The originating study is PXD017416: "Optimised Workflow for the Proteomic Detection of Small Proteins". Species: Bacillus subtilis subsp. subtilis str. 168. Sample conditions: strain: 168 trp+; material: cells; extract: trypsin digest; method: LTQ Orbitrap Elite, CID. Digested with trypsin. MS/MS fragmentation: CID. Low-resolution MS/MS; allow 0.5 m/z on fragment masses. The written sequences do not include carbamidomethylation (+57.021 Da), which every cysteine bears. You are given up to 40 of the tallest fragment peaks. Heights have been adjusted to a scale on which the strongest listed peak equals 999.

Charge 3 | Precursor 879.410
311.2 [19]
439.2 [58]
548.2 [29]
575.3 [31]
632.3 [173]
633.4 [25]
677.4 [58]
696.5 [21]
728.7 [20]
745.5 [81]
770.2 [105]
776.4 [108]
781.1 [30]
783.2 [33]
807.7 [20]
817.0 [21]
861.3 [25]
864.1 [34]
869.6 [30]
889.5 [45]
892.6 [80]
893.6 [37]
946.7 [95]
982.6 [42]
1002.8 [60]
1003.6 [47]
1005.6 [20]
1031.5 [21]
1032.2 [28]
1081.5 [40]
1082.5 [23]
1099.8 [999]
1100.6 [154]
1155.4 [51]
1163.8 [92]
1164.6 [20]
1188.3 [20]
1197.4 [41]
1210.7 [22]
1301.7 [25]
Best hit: YFQPESDRFGDECLFIGPSFPK (90%)
Mods: only the fixed ones; Theoretical neutral mass: 2635.2053 Da; Backbone bonds with an ion: 7 of 21; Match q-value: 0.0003; Taxon: Bacillus subtilis
Annotated peaks: 575.3: y5 | 632.3: y6 | 745.5: y7 | 892.6: y8 | 1005.6: y9 | 1099.8: y19²⁺ | 1163.8: y20²⁺ | 776.4: y20³⁺ | 311.2: b2 | 439.2: b3 | 946.7: b15²⁺ | 1031.5: b17²⁺ | 696.5: y12-H2O²⁺ | 770.2: y20-H2O³⁺ | 864.1: b14-H2O²⁺ | 633.4: y6 iso1 | 893.6: y8 iso1